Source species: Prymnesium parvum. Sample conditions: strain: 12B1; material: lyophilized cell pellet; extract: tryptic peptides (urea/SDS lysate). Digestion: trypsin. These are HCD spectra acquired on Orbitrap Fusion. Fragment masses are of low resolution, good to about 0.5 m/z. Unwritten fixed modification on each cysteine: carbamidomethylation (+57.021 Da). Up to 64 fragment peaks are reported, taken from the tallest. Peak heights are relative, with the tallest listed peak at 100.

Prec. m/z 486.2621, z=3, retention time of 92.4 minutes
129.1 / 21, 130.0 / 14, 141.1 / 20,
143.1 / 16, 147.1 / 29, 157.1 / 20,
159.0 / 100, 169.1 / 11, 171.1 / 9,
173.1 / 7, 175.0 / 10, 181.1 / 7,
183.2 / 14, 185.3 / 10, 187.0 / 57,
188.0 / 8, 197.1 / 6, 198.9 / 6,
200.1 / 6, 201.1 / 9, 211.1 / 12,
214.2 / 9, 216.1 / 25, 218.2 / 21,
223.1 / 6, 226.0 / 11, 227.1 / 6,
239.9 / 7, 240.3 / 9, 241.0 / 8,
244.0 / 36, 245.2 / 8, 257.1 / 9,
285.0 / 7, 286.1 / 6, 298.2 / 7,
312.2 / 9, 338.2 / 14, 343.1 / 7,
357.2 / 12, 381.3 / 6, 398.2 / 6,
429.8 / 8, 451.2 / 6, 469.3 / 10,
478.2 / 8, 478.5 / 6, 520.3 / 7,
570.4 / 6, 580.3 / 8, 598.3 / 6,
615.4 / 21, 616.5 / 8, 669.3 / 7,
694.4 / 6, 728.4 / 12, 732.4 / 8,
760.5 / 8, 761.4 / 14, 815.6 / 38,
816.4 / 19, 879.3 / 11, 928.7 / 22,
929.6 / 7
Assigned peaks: y1 +K (147.1), y2 +A (218.2), y4 +FL (478.2), y4^2 (239.9), y5 +H (615.4), y6 +L (728.4), y7 +S (815.6), y8 +L (928.7), b2 +DA (187.0), y1-18 (129.1), y2-18 (200.1), y5-17 (598.3), b2-18 (169.1), a2 (159.0), y5 M+1 (616.5), y7 M+1 (816.4), y8 M+1 (929.6)
Assignment: DAVNELSLHFLAK, secure, 99%
Calculated mass: 1455.7722 Da; Error: -5.3 ppm; Explained intensity: 45%; Bonds covered: 8 of 12; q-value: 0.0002; Protein's organism: Prymnesium parvum; Stretches of unproven order: D1-A2, V3-E5, F10-L11